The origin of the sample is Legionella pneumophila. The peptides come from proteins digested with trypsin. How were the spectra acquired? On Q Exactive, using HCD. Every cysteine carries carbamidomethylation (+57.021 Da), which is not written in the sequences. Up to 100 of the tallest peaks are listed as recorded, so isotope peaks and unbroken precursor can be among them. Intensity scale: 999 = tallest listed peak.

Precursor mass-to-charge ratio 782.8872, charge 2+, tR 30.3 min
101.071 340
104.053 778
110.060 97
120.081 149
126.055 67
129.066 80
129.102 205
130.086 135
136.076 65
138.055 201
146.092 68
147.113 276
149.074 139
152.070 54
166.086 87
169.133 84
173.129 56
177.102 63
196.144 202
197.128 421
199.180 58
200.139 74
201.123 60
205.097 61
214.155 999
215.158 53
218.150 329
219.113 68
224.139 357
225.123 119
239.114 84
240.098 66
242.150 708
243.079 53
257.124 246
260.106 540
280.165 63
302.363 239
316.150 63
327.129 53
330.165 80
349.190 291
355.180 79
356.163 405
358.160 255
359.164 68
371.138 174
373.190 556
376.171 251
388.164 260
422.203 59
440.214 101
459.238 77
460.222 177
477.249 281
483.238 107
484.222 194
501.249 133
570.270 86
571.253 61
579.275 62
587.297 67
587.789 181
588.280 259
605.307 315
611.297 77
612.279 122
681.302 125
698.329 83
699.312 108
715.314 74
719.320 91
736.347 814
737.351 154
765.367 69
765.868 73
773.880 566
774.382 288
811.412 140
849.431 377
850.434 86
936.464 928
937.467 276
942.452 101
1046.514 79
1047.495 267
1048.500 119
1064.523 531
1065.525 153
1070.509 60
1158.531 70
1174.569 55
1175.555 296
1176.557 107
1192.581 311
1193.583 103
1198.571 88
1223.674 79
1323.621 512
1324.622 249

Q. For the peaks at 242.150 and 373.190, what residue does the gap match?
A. The two peaks differ by 131.040; this matches methionine (M), residue mass 131.040.

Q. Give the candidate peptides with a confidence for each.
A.
1. QLMQQSIMQQMAK (confidence 99%)

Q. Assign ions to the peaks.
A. y(1) = 147.113, y(2) = 218.150, y(3) = 349.190, y(4) = 477.249, y(5) = 605.307, y(6) = 736.347, y(7) = 849.431, y(8) = 936.464, y(9) = 1064.523, y(10) = 1192.581, y(11) = 1323.621, b(2) = 242.150, b(3) = 373.190, b(4) = 501.249, y(1)-H2O = 129.102, y(1)-NH3 = 130.086, y(2)-H2O = 200.139, y(2)-NH3 = 201.123, y(4)-H2O = 459.238, y(4)-NH3 = 460.222, y(5)-NH3 = 588.280, y(6)-NH3 = 719.320, y(9)-H2O = 1046.514, y(9)-NH3 = 1047.495, y(10)-H2O = 1174.569, y(10)-NH3 = 1175.555, y(10)-H2O²⁺ = 587.789, b(2)-H2O = 224.139, b(2)-NH3 = 225.123, b(3)-H2O = 355.180, b(3)-NH3 = 356.163, b(4)-H2O = 483.238, b(4)-NH3 = 484.222, b(5)-H2O = 611.297, b(5)-NH3 = 612.279, b(6)-H2O = 698.329, b(6)-NH3 = 699.312, b(7)-H2O = 811.412, b(8)-H2O = 942.452, b(9)-H2O = 1070.509, b(10)-H2O = 1198.571, a(1) = 101.071, a(2) = 214.155, p-H2O²⁺ = 773.880, int QQ = 257.124, int MQ = 260.106, int MQQ = 388.164, imm. M = 104.053, a(2) 13C = 215.158, y(6) 13C = 737.351, p-H2O²⁺ 13C = 774.382, y(7) 13C = 850.434, y(8) 13C = 937.467, y(9)-NH3 13C = 1048.500, y(9) 13C = 1065.525, y(10)-NH3 13C = 1176.557, y(10) 13C = 1193.583, y(11) 13C = 1324.622

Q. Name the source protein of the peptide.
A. DUF945 domain-containing protein (JBK99_07375, A0A4V4P5E0), residues 402 to 414; number of other genes with the same peptide: 6.

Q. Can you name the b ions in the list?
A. b2, b3 and b4.

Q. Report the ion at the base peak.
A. For m/z 214.155, the assignment is a(2): the first 2 residues (QL), charge 1+, minus CO.

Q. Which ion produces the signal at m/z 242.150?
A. Peak m/z 242.150 -> b(2): the first 2 residues (QL), charge 1+.